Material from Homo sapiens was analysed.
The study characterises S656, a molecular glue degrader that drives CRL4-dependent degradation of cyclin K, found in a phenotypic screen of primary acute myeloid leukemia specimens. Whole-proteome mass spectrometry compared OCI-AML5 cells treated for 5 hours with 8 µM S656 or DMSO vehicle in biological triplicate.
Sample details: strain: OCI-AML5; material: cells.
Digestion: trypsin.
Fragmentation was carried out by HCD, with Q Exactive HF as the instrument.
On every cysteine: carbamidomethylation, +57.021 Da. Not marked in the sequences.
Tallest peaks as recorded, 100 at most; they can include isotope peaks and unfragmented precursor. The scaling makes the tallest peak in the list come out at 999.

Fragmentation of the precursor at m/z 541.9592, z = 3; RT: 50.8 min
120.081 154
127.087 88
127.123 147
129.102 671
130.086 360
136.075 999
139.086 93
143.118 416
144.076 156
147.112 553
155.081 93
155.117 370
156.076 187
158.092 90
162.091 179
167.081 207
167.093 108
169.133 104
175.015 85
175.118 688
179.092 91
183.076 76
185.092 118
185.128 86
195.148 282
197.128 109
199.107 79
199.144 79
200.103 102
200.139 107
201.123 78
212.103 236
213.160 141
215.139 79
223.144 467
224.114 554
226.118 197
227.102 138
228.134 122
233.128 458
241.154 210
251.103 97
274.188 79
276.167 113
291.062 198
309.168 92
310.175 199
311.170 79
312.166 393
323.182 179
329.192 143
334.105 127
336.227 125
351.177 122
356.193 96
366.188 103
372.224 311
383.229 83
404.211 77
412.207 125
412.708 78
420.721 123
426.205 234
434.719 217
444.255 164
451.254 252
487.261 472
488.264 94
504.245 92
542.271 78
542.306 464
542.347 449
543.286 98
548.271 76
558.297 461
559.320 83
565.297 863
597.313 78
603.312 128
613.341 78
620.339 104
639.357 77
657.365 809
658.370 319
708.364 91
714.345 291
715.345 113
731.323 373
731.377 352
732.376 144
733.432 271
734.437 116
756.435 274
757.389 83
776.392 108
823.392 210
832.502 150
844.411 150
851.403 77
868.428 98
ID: (+26)-KLDYGQHVVAGTPGR, more likely than not
Measured neutral mass: 1622.856 Da
Annotated peaks: 127.123 is a1+; 136.075 is imm. Y; 155.117 is b1+; 158.092 is y1-NH3+; 175.118 is y1+; 228.134 is internal-VAG; 312.166 is y3-NH3+; 329.192 is y3+; 366.188 is b6++; 383.229 is b3+; 426.205 is b7-NH3++; 434.719 is b7++; 487.261 is y5+; 488.264 is y5+ isotope; 558.297 is y6+; 603.312 is b5+; 639.357 is y7-H2O+; 657.365 is y7+; 658.370 is y7+ isotope; 714.345 is b6-NH3+; 715.345 is b6-NH3+ isotope; 731.377 is b6+; 732.376 is b6+ isotope; 756.435 is y8+; 851.403 is b7-NH3+; 868.428 is b7+